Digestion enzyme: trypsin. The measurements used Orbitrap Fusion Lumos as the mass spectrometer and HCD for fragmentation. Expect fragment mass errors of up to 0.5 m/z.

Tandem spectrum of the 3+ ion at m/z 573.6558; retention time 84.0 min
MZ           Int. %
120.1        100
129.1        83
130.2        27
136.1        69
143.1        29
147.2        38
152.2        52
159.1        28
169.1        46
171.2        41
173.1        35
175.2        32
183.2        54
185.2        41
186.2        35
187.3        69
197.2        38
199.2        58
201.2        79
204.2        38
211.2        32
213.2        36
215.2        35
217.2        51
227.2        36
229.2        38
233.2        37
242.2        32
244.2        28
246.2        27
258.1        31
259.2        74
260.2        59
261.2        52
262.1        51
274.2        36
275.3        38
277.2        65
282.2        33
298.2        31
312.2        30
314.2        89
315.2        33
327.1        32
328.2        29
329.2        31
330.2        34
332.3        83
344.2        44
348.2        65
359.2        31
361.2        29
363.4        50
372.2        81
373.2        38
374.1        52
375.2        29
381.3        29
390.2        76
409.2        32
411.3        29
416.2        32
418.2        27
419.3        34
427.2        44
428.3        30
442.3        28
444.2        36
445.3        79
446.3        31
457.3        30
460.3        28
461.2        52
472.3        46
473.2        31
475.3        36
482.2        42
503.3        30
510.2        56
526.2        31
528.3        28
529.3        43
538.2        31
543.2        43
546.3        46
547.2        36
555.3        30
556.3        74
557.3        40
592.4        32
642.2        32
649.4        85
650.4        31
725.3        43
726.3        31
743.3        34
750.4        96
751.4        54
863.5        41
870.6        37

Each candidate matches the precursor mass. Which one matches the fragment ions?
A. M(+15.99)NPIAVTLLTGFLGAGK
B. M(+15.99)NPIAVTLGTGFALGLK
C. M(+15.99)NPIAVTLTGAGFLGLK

M(+15.99)NPIAVTLLTGFLGAGK, choice A.

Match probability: 0.99
Marked peaks:
120.1  imm F
147.2  y1
204.2  y2
244.2  b2-H2O
275.3  y3
332.3  y4
359.2  b3
445.3  y5
446.3  y5 iso1
472.3  b4
543.2  b5
555.3  b11-H2O^2
592.4  y6
642.2  b6
649.4  y7
650.4  y7 iso1
743.3  b7
750.4  y8
751.4  y8 iso1
863.5  y9